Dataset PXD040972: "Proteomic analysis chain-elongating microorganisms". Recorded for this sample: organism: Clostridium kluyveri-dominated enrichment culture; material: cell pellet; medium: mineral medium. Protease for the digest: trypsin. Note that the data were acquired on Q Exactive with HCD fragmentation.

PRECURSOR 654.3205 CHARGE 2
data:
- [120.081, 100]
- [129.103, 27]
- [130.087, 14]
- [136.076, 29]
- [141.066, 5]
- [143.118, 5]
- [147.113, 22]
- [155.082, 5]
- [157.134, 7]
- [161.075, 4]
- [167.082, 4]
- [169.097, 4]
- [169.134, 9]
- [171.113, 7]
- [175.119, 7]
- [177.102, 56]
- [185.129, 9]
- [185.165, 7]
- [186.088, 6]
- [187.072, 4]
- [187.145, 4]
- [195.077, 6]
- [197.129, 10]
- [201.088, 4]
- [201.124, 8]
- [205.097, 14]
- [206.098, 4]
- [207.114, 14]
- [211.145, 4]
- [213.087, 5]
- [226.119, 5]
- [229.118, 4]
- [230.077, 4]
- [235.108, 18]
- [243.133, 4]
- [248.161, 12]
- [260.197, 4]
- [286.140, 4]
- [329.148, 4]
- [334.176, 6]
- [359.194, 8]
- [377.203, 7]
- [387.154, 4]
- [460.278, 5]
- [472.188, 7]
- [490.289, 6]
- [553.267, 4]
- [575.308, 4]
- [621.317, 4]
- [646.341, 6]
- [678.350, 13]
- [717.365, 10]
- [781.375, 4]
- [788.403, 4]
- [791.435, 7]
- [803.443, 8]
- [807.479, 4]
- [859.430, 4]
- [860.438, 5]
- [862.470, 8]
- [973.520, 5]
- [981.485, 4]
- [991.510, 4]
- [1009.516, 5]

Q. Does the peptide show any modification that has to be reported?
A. No, nothing to report.

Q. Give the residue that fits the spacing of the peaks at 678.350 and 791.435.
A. It works out to 113.085, which fits leucine or isoleucine (L/I) (residue mass 113.084).

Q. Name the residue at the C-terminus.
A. K (lysine).

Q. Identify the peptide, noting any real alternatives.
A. MGQEALGMIETK (99%)

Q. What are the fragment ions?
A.
y1-H2O 129.103
y1-NH3 130.087
y1 147.113
a2 161.075
y2 248.161
y3-H2O 359.194
y3 377.203
y4 490.289
y6 678.350
y7 791.435
y8 862.470
y9 991.510

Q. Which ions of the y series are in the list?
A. y1, y2, y3, y4, y6, y7, y8 and y9.

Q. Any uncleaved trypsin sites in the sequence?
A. Zero.

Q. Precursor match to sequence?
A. m/z calculated: 654.3203. Resulting error: +0.3 ppm.